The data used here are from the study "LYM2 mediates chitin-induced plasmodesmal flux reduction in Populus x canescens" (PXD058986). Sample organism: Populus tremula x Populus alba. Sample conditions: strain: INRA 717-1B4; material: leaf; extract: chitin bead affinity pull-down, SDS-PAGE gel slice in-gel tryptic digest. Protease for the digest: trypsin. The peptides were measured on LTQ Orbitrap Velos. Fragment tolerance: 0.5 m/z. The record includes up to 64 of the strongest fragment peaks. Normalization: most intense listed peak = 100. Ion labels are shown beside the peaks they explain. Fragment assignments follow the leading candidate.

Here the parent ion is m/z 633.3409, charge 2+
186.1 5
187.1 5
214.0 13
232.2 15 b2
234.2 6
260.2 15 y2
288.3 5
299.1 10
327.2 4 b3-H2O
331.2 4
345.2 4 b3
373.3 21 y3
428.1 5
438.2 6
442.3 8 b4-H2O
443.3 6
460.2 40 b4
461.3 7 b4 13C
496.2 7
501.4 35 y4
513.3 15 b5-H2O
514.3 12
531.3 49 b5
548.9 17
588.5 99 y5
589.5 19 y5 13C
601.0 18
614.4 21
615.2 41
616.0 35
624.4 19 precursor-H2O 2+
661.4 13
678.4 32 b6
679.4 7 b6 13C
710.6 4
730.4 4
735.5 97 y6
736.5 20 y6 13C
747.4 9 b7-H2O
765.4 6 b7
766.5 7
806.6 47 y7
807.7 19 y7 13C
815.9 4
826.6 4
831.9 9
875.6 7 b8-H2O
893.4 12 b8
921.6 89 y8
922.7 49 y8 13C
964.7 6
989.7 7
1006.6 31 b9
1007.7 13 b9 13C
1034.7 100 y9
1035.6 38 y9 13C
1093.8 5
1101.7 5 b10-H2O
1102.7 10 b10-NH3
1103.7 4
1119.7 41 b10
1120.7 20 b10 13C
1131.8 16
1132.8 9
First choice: [Carbamidomethyl]-SSLDAFSQILK, 0.60; or anything else, 0.40